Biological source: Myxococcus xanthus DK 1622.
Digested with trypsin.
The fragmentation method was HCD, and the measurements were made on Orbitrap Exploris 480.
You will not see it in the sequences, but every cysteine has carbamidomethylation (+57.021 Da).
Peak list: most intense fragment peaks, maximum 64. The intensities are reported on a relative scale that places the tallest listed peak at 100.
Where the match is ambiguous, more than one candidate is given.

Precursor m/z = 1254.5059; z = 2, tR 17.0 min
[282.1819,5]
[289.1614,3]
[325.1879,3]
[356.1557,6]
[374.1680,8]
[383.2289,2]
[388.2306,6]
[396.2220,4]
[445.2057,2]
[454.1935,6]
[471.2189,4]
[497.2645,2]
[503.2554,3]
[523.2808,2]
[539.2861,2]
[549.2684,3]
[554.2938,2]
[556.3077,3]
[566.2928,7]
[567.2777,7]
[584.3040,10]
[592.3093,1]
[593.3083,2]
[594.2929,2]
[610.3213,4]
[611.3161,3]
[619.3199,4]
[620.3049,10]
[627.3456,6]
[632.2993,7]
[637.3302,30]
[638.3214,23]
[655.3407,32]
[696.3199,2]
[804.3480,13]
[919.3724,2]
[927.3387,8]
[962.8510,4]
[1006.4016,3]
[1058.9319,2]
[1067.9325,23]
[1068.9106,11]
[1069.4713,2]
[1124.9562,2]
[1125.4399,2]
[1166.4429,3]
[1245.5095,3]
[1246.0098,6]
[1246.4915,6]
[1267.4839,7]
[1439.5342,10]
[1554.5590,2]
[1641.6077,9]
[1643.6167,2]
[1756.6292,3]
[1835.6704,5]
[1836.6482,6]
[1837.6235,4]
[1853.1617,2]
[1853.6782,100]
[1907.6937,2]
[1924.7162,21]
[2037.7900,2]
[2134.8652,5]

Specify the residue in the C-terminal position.
It is arginine (R).

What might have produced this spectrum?
TGTNPLAPDSDGDTCSDGDEDVNR
Match confidence: 0.99

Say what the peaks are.
1853.68 (y_17), 655.34 (b_7), 637.33 (b_7-H2O), 638.32 (b_7-NH3), 1067.93 (y_20²⁺), 1924.72 (y_18), 804.35 (y_7), 584.30 (b_6), 1439.53 (y_13), 1641.61 (y_15), 927.34 (y_17²⁺), 374.17 (b_4), 1267.48 (y_11), 567.28 (b_6-NH3), 632.30 (y_5), 566.29 (b_6-H2O), 388.23 (y_3), 627.35 (a_7), 454.19 (b_5-NH3), 356.16 (b_4-H2O), 1836.65 (y_17-NH3), 1246.01 (p-NH3²⁺), 282.18 (internal PLA), 2134.87 (y_20), 1835.67 (y_17-H2O), 471.22 (b_5), 396.22 (internal NPLA), 962.85 (y_18²⁺), 1006.40 (y_9), 1166.44 (y_10), 503.26 (y_4), 289.16 (y_2), 325.19 (internal NPL), 1245.51 (p-H2O²⁺), 1756.63 (y_16), 556.31 (a_6), 1554.56 (y_14), 1058.93 (y_20-H2O²⁺), 2037.79 (y_19), 919.37 (y_8), 1124.96 (y_21²⁺), 1069.47 (b_11), 1907.69 (y_18-NH3)